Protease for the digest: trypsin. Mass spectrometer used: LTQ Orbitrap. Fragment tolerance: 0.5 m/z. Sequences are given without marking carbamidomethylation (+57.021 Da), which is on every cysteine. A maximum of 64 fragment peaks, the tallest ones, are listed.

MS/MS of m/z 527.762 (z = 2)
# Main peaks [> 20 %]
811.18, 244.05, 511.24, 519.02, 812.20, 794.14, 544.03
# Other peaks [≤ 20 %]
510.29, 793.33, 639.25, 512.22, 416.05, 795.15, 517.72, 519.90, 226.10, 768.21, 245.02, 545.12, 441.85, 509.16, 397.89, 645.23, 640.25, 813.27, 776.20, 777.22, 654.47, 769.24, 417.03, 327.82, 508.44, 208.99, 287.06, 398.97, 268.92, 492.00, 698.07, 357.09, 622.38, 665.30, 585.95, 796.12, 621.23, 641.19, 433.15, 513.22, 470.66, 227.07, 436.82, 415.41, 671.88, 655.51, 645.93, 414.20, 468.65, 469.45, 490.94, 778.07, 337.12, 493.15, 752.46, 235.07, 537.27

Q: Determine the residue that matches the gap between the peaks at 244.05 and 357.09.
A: The gap amounts to 113.04; the matching residue is leucine or isoleucine (L/I) at residue mass 113.08.

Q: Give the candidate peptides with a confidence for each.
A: DGNEQPGLPK
ID confidence: almost certain
Lower-ranked matches: nothing close

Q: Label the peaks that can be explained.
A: 226.10 = y2-18 | 244.05 = y2 | 268.92 = b3-18 | 287.06 = b3 | 357.09 = y3 | 416.05 = b4 | 417.03 = b4 M+1 | 511.24 = y5 | 512.22 = y5 M+1 | 519.02 = prec-18^2 | 544.03 = b5 | 545.12 = b5 M+1 | 639.25 = y6 | 640.25 = y6 M+1 | 698.07 = b7 | 768.21 = y7 | 769.24 = y7 M+1 | 793.33 = b8-18 | 811.18 = b8 | 812.20 = b8 M+1